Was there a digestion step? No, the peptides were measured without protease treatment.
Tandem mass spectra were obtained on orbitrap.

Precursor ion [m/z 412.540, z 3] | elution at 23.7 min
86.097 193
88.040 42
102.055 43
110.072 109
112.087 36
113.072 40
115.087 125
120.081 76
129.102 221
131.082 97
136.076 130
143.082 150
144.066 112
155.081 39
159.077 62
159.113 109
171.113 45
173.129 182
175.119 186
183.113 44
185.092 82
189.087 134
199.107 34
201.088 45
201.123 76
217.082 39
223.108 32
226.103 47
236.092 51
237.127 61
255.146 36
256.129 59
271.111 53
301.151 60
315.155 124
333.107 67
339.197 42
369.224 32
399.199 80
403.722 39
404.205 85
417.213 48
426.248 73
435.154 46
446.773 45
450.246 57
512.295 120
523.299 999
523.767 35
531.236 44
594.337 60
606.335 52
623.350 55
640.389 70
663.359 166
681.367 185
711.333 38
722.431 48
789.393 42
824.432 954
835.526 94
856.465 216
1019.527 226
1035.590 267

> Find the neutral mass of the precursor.
A neutral mass of 1234.598 Da follows from (m/z − 1.00728) × 3.

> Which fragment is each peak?
y1 at 175.119; y4 at 512.295; y5 at 640.389; y7 at 856.465; y8 at 1019.527; b2 at 217.082; a1 at 88.040; a2 at 189.087; immonium L/I at 86.097; immonium E at 102.055; immonium H at 110.072; immonium R-NH3 at 112.087; immonium Y at 136.076

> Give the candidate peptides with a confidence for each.
DTYSEKSLHR (prob. 0.99)